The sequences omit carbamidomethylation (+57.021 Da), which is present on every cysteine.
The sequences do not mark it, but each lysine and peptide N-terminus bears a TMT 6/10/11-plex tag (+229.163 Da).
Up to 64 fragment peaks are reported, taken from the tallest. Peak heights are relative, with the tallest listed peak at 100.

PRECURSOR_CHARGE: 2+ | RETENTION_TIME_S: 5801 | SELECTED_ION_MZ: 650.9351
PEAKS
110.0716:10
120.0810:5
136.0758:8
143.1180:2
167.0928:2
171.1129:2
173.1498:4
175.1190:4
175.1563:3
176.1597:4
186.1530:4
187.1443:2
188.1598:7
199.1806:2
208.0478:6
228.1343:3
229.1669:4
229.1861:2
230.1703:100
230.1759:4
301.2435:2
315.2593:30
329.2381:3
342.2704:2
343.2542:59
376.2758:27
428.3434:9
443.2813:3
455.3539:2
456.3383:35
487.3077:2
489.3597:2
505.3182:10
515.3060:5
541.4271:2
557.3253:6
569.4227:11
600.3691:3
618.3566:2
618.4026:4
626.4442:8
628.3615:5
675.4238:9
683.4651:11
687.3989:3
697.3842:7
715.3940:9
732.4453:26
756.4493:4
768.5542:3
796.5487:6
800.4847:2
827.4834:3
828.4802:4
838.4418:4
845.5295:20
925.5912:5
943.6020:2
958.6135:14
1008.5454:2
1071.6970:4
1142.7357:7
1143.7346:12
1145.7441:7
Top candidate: LILGGLEK (99%)
Modifications: only the fixed ones; Error: +1.9 ppm; Explained intensity: 70%; Protein's organism: Homo sapiens; Measured neutral mass: 1299.856 Da; Residues the ladder does not order: none
Fragment assignments: int LG-CO = 143.1180; int LG = 171.1129; int LGG = 228.1343; tag ion = 230.1703; a1+ = 315.2593; b1+ = 343.2542; y1+ = 376.2758; a2+ = 428.3434; b2+ = 456.3383; y2-H2O+ = 487.3077; y2+ = 505.3182; a3+ = 541.4271; b3+ = 569.4227; y3+ = 618.4026; b4+ = 626.4442; y4+ = 675.4238; b5+ = 683.4651; y5+ = 732.4453; a6+ = 768.5542; b6+ = 796.5487; y6+ = 845.5295; b7+ = 925.5912; y7+ = 958.6135

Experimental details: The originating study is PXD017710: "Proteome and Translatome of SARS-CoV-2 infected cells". Organism(s): Homo sapiens. The sample: run type: fraction series; material: cells; fraction: 7. The proteins underwent trypsin digestion. Note that the data were acquired on Q Exactive HF with HCD fragmentation.